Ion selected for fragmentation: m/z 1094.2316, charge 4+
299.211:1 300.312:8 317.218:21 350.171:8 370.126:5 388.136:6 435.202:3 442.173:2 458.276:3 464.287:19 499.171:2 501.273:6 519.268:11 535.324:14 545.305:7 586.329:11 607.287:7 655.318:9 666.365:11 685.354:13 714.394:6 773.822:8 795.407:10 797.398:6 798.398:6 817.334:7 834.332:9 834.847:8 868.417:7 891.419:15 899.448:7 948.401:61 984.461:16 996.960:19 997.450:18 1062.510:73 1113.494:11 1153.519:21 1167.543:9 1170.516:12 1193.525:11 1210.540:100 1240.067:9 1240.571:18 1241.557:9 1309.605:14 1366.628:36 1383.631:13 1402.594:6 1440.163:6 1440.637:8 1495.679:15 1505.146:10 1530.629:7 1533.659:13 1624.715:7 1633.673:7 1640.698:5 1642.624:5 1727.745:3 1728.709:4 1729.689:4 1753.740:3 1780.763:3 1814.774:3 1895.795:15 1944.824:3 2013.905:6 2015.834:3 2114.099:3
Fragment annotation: 317.218 -> y3 +LGK; 464.287 -> y4 +F; 535.324 -> y5 +A; 666.365 -> y6 +M; 795.407 -> y7 +E; 1153.519 -> y10 +NDE; 1210.540 -> y11 +G; 1309.605 -> y12 +V; 1366.628 -> y13 +G; 1495.679 -> y14 +E; 1624.715 -> y15 +E; 1240.067 -> y22++; 350.171 -> b3 +VYS; 655.318 -> b6 +PAH; 1530.629 -> b13; 1780.763 -> b15 +HL; 1895.795 -> b16 +D; 948.401 -> b16++; 370.126 -> int(EEE-H2O); 388.136 -> int(EEE); 1240.571 -> y22++ M+1
Shortlist:
  VYSPAHTEEEEEEHLDPKLEEEEEEGVGNDEEMAFLGK	90%
Molecular formula: C186H277N45O75S
Error: +0.2 ppm
Backbone bonds with an ion: 16 of 37
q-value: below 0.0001
Species: Mus musculus
Measured neutral mass: 4372.897 Da
Residues the ladder does not order: V1-S3, P4-H6, T7-E13, H14-L15, P17-E23, N29-E31, L36-K38

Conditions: The sample comes from Mus musculus. The study asks how the Xist-binding protein SPEN mediates gene silencing during X-chromosome loss of activity in mouse embryos and embryonic stem cells. Proteomics after GFP-trap pull-down from nuclear extracts was used to identify protein partners of SPEN's SPOC domain. Recorded for this sample: material: nuclear extract; extract: GFP-trap immunoprecipitate. Digestion: trypsin. Acquired on Q Exactive HF-X with HCD.